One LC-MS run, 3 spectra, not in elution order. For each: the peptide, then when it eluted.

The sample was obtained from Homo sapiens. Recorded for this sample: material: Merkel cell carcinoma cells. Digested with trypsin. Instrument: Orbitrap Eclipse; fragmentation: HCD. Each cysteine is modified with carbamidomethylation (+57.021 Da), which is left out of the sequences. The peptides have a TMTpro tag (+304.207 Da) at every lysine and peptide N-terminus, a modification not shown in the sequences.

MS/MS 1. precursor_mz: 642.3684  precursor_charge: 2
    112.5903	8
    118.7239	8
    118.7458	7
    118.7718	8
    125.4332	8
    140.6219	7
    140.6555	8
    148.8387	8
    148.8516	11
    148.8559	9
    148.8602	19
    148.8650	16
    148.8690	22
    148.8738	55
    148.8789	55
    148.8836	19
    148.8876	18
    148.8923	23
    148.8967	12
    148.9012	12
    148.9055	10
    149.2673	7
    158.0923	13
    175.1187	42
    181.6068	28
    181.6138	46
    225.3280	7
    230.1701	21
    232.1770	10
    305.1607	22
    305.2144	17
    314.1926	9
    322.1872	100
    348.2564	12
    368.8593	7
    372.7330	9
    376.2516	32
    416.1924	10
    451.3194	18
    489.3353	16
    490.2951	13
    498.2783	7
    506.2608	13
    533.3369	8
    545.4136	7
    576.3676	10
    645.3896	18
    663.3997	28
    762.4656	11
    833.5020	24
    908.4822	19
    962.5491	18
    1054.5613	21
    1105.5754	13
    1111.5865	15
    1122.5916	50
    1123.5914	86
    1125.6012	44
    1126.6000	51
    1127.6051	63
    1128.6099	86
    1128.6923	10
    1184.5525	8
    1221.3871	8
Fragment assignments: 322.1872 y2+; 175.1187 y1+; 376.2516 b1+; 663.3997 b4+; 833.5020 b6+; 305.1607 y2-NH3+; 908.4822 y8+; 962.5491 b7+; 645.3896 b4-H2O+; 305.2144 tag ion; 489.3353 b2+; 158.0923 y1-NH3+; 348.2564 a1+; 762.4656 b5+; 576.3676 b3+
Call: AISSVAEFR, very high
RT: 28.6 min

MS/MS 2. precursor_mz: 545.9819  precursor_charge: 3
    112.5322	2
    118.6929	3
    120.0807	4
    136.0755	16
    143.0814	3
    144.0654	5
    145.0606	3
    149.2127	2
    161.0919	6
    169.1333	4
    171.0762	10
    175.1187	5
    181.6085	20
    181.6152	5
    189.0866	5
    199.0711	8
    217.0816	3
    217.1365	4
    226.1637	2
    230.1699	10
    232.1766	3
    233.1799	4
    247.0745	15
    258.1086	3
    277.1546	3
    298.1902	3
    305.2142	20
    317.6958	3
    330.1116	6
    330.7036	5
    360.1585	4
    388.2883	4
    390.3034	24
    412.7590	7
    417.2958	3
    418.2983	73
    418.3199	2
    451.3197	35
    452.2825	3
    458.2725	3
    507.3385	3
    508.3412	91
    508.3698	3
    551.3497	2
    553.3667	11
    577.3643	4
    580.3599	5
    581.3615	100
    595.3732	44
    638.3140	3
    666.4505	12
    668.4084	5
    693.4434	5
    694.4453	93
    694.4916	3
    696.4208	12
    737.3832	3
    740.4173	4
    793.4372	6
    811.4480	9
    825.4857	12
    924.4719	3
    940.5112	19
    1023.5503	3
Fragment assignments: 581.3615 b2+; 694.4453 b3+; 508.3412 y2+; 418.2983 b1+; 595.3732 y3+; 451.3197 y1+; 390.3034 a1+; 305.2142 tag ion; 940.5112 b5+; 136.0755 imm Y; 247.0745 internal-MD; 666.4505 a3+; 825.4857 b4+; 696.4208 y4+; 553.3667 a2+; 171.0762 internal-TS-H2O; 811.4480 y5+; 199.0711 internal-DT-H2O; 793.4372 y5-H2O+; 161.0919 internal-TS-CO; 189.0866 internal-TS; 577.3643 y3-H2O+; 360.1585 internal-LMD; 217.0816 internal-DT; 145.0606 internal-SG; 924.4719 y6-H2O+; 277.1546 internal-YL; 1023.5503 b6-H2O+; 298.1902 y3++; 226.1637 y1++
Call: IYLMDTSGK, very high
RT: 41.2 min

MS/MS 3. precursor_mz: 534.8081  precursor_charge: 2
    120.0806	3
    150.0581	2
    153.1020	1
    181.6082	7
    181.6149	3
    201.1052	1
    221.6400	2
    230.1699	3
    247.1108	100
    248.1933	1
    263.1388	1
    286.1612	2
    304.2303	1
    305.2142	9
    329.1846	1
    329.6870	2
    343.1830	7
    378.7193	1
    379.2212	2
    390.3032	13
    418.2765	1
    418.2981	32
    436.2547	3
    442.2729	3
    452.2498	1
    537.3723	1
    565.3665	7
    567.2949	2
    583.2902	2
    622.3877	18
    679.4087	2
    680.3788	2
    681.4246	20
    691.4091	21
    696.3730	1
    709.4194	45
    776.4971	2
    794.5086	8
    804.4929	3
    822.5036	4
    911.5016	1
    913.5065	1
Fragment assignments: 247.1108 y2+; 709.4194 b4+; 418.2981 b1+; 691.4091 b4-H2O+; 681.4246 a4+; 622.3877 b3+; 390.3032 a1+; 305.2142 tag ion; 794.5086 a5+; 565.3665 b2+; 822.5036 b5+; 804.4929 b5-H2O+; 120.0806 imm F; 150.0581 y1+; 537.3723 a2+
Call: IFGSIPM, very high
RT: 68.1 min